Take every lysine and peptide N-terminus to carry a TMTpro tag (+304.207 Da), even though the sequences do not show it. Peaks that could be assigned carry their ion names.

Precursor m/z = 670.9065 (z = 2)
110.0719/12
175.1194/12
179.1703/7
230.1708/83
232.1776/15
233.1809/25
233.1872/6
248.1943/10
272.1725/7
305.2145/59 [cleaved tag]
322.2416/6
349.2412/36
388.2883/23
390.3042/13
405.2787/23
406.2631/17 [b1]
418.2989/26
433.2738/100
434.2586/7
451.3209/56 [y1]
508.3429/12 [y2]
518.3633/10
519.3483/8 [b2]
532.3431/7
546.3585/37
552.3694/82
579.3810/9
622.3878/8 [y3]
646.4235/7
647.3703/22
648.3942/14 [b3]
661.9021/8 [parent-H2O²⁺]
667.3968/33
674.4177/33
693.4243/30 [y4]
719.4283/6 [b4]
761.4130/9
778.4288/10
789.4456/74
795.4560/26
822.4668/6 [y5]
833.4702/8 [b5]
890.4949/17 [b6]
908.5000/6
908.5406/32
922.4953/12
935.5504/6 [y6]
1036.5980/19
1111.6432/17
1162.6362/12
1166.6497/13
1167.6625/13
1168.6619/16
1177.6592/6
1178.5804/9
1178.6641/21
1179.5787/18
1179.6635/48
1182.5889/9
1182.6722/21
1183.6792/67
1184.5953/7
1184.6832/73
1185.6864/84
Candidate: TIEANGK
Assignment confidence: 90%
Formula: C46[13C]14H103N11[15N]4O18
Precursor error: +2.1 ppm
Cleavages seen: 6 of 6
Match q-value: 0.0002
Source protein: Dihydropyrimidinase-related protein 3 (Dpysl3, Q62188)
Precursor neutral mass: 1339.798 Da

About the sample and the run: organism=Mus musculus. Conditions of this sample: material: heart tissue; fraction: 31. The proteins had been digested by trypsin. Spectra were recorded on Q Exactive HF using HCD fragmentation.